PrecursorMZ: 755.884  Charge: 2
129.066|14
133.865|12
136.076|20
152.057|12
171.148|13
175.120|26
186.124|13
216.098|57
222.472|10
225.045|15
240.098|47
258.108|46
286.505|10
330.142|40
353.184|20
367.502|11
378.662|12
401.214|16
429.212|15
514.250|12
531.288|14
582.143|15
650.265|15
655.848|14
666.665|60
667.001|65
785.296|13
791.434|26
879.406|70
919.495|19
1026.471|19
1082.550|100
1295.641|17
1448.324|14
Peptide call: SQNVYQFIDLQR (confidence 99%)
Modifications: none; Formula: C67H103N19O21; Calculated mass: 1509.7576 Da; Bond coverage: 7 of 11; Source protein: Glutamate synthase [NADPH] small chain (gltD, P09832); Residues: 2-13; Species: Escherichia coli
Interpreted peaks: {"1082.550": "y8", "216.098": "b2", "330.142": "b3", "791.434": "y6", "175.120": "y1", "136.076": "Imm-Y", "919.495": "y7", "401.214": "a4", "429.212": "b4", "531.288": "y4"}

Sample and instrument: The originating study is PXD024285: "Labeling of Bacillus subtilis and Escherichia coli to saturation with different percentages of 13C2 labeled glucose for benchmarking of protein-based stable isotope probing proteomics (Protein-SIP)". The study covers Escherichia coli and Bacillus subtilis subsp. subtilis 6051-HGW. Conditions of this sample: strain: K12; material: cells; medium: M9 minimal medium with glucose; treatment: glucose-2-13C labeling; dose: 0% 13C2 glucose (natural abundance). The protease here was trypsin. Instrument and fragmentation method: Q Exactive Plus, HCD.